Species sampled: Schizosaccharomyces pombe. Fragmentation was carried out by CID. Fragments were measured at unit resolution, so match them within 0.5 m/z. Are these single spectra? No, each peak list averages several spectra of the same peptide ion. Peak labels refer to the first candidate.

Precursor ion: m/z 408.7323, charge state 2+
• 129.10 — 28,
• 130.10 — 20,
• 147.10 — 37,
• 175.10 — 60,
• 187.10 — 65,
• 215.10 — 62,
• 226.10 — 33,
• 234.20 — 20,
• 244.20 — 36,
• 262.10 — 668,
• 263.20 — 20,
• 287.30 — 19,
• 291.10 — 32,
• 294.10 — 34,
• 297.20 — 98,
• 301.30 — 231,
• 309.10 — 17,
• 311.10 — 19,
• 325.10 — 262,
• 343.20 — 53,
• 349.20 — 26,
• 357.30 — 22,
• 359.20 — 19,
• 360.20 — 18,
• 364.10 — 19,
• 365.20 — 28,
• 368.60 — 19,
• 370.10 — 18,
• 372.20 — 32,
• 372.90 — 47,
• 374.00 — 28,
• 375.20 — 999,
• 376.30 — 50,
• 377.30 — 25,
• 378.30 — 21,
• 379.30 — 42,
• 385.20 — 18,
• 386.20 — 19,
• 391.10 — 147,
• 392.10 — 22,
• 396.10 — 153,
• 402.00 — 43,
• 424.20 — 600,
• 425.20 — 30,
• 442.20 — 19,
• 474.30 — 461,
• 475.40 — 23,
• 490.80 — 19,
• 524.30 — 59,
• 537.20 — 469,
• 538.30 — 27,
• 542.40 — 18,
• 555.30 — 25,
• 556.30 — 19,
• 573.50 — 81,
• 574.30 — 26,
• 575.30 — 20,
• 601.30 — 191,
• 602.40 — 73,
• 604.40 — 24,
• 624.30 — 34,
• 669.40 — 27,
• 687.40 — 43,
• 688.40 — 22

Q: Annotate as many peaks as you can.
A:
ion	m/z
y1	175.10
b2-H2O	226.10
y2	262.10
b3-H2O	325.10
b3	343.20
y3-H2O	357.30
y3	375.20
y3 M+1	376.30
b4-H2O	424.20
b4	442.20
y4	474.30
y4 M+1	475.40
b5-H2O	537.20
b5	555.30
y5	573.50
b6-H2O	624.30
y6-H2O	669.40
y6	687.40
y6 M+1	688.40

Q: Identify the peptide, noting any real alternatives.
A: ENVVLSR
Match probability: 99%

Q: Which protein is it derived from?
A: DNA-directed RNA polymerase I subunit rpa1 (rpa1, P15398), residues 339 to 345.